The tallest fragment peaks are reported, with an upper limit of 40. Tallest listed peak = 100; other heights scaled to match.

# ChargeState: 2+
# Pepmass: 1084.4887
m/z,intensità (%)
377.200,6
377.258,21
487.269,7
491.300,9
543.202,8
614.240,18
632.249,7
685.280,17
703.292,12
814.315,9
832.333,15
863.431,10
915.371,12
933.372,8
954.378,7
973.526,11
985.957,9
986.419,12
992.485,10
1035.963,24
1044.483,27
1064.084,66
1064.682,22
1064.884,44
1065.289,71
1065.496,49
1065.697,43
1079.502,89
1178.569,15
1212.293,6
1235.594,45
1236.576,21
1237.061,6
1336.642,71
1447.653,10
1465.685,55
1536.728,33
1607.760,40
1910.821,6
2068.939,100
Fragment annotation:
m/z 377.258: y(3)
m/z 491.300: y(4)
m/z 543.202: b(5)-H2O
m/z 614.240: b(6)-H2O
m/z 632.249: b(6)
m/z 685.280: b(7)-H2O
m/z 703.292: b(7)
m/z 814.315: b(8)-H2O
m/z 832.333: b(8)
m/z 863.431: y(7)
m/z 915.371: b(9)-H2O
m/z 933.372: b(9)
m/z 992.485: y(8)
m/z 1079.502: y(9)
m/z 1178.569: y(10)
m/z 1235.594: y(11)
m/z 1336.642: y(12)
m/z 1447.653: y(13)-H2O
m/z 1465.685: y(13)
m/z 1536.728: y(14)
m/z 1607.760: y(15)
Best candidate: EQSSEAAETGVSENEENPVR[Label:13C(6)] 0.99
PTMs: a heavy SILAC label on R20; Molecular formula: C79[13C]6H136N26O40; Mass error: +0.9 ppm; Cleavages seen: 11 of 19; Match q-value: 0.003; From protein: Sister chromatid cohesion protein PDS5 homolog A (PDS5A, Q29RF7); Residues: 1184-1203; Protein's organism: Homo sapiens; Order taken from the database: E1-E5, N14-E16, P18-R20

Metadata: Taxon: Homo sapiens. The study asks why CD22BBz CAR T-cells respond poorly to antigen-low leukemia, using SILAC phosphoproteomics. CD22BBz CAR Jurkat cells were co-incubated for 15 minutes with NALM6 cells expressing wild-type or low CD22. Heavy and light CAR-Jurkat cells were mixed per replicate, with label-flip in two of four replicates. Digestion enzyme: trypsin. Spectra were acquired on Q Exactive HF-X. Charge deconvolution was applied to those fragments whose charge was readable.